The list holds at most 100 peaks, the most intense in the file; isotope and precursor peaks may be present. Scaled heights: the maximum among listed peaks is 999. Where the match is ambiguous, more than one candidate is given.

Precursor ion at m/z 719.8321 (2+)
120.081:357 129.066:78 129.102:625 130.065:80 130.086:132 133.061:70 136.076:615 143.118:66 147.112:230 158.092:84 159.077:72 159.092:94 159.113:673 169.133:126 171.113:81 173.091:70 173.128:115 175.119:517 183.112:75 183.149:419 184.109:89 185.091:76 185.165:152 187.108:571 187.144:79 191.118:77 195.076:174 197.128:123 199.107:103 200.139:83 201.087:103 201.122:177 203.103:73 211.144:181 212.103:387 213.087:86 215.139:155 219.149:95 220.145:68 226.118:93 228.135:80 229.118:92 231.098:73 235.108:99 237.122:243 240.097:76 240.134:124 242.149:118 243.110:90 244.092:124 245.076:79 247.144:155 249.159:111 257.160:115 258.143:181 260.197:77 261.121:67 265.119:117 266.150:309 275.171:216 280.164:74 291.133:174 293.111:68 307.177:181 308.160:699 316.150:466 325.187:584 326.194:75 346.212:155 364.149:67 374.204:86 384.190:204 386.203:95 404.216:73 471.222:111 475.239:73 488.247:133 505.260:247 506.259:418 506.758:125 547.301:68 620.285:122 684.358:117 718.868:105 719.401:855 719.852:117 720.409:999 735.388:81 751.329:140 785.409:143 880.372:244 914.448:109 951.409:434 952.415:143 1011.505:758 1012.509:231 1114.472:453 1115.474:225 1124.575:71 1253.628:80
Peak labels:
147.112: y1
275.171: y2
404.216: y3
505.260: y4
620.285: y5
751.329: y6
880.372: y7
951.409: y8
1114.472: y9
212.103: b2
325.187: b3
488.247: b4
129.102: y1-H2O
130.086: y1-NH3
257.160: y2-H2O
258.143: y2-NH3
386.203: y3-H2O
195.076: b2-NH3
307.177: b3-H2O
308.160: b3-NH3
471.222: b4-NH3
184.109: a2
364.149: internal-YAE
374.204: internal-PIY
136.076: Imm-Y
952.415: y8 13C
1115.474: y9 13C
Sequence: NPIYAEMDTEQK
Chance of being right: 99%
Molecular formula: C61H95N15O23S
Calculated mass: 1437.6446 Da
Matched intensity: 35%
Backbone bonds with an ion: 10 of 11
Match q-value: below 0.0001
Species: Mus musculus
Measured neutral mass: 1437.650 Da
Peptide ends: one end was not made by the enzyme
Order not fixed by the main ion series: N1-P2

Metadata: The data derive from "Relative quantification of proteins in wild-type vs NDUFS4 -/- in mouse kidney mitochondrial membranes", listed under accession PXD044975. This sample is of Mus musculus origin. Experimental condition: material: kidney mitochondrial membranes; genotype: wild type; health: healthy; time: age 4-5 weeks. Proteins were proteolysed with trypsin. Peptides were fragmented with HCD and the spectra were recorded on Q Exactive HF.